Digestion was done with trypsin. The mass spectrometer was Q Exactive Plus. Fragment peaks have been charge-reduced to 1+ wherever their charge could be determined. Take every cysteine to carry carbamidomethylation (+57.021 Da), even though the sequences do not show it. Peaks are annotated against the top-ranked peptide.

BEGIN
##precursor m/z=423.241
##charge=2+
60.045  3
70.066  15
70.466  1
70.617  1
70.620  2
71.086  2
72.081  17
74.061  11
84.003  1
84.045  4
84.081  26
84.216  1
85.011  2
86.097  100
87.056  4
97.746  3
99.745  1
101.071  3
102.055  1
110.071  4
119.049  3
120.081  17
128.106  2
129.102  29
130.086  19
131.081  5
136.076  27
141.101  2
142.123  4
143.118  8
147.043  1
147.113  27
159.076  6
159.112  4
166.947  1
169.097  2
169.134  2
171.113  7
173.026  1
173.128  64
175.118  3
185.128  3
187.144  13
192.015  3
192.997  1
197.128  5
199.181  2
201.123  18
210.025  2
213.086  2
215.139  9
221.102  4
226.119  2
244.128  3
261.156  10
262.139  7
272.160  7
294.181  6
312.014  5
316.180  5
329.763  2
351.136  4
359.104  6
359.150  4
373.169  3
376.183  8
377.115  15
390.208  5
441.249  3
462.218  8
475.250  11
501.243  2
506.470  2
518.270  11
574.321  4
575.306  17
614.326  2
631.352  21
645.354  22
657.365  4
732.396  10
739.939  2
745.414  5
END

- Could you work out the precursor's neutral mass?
  844.467 Da, the result of (m/z minus 1.00728) times 2.

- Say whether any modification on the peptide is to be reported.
  None to report.

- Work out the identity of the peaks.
  147.113: y1+ | 261.156: y2+ | 376.183: y3+ | 475.250: y4+ | 574.321: y5+ | 645.354: y6+ | 201.123: b2+ | 272.160: b3+ | 129.102: y1-H2O+ | 130.086: y1-NH3+ | 244.128: y2-NH3+ | 60.045: a1+ | 173.128: a2+ | 143.118: internal AV-CO | 171.113: internal AV | 185.128: internal IA | 72.081: imm. V | 84.081: imm. K-NH3 | 86.097: imm. L/I | 87.056: imm. N

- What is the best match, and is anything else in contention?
  SIAVVDNK [near certain]